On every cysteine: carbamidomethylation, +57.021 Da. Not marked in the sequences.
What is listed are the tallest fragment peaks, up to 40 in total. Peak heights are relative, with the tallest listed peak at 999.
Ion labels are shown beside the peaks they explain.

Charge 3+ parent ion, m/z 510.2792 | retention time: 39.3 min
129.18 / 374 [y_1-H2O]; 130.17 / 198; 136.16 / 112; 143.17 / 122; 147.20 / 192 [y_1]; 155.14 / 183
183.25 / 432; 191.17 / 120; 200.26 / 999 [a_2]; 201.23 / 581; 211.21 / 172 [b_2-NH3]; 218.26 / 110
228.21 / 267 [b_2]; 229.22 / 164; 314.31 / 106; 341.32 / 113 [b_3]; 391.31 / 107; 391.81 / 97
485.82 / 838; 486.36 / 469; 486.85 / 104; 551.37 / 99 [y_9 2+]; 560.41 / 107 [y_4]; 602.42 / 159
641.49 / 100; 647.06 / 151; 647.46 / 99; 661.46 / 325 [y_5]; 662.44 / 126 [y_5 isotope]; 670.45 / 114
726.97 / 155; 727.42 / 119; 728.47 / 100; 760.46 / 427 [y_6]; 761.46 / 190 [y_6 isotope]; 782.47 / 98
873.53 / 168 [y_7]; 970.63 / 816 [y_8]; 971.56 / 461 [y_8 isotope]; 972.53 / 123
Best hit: NLLSMPIVTHFEK
Certainty: secure
Modified residues: none | Elemental formula: C70H113N17O19S | Theoretical neutral mass: 1527.8119 Da | Matched intensity: 49% | Backbone bonds with an ion: 9 of 12 | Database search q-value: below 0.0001 | Source protein: Anhydromevalonate phosphate decarboxylase (Nmar_1597, A9A615) | Organism: Nitrosopumilus maritimus | Order not fixed by the main ion series: N1-L2, H10-E12

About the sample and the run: Material from Nitrosopumilus maritimus SCM1 was analysed. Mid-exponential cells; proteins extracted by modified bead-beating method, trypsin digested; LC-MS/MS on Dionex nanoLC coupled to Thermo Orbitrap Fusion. Recorded for this sample: strain: SCM1; material: whole cells; medium: trace metal clean medium with 1 mM ammonia. Protein digestion was performed with trypsin. Spectra were acquired on Orbitrap Fusion. Fragment masses are of low resolution, good to about 0.5 m/z.